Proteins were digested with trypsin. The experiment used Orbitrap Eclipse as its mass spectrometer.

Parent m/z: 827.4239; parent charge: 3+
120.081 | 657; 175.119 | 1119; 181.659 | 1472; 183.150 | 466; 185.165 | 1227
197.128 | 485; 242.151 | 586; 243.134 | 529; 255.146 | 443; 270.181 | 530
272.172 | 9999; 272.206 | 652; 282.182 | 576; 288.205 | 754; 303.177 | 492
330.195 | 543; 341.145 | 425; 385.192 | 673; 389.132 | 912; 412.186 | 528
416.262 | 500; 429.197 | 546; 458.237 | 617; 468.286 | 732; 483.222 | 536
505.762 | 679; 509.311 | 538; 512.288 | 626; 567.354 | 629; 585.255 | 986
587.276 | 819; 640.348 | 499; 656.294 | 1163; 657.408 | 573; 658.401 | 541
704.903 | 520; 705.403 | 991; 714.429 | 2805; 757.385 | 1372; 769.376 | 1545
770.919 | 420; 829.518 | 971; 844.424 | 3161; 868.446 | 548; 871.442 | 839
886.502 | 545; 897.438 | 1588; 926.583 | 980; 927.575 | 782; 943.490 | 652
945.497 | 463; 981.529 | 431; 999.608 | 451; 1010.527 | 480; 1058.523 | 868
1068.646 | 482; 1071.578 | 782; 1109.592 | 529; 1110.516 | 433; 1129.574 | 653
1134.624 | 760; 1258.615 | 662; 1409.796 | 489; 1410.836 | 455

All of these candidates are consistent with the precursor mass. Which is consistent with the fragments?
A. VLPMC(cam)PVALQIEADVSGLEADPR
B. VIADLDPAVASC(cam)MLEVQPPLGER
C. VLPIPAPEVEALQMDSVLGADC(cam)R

Answer A: VLPMC(cam)PVALQIEADVSGLEADPR. The matched b and y ions number 12 for A, 1 for B and 1 for C.

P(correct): 98%
Peaks accounted for: 175.12 = y1, 185.17 = a2, 255.15 = y2-NH3, 272.17 = y2, 389.13 = int. PMC(cam), 429.20 = int. IEAD, 458.24 = y4, 509.31 = int. PVALQ, 585.26 = int. PMC(cam)PV, 587.28 = y5, 656.29 = int. PMC(cam)PVA, 757.39 = y7, 844.42 = y8, 868.45 = b8, 943.49 = y9, 981.53 = b9, 1058.52 = y10, 1109.59 = b10, 1258.62 = y12
Likely co-fragmented peptide: VSPLAVQMIMPNGAAAVIGLQLGAR (3+, m/z 826.46): 303.18 = y3, 416.26 = y4, 468.29 = b5, 567.35 = b6, 657.41 = y6, 714.43 = y7, 926.58 = y9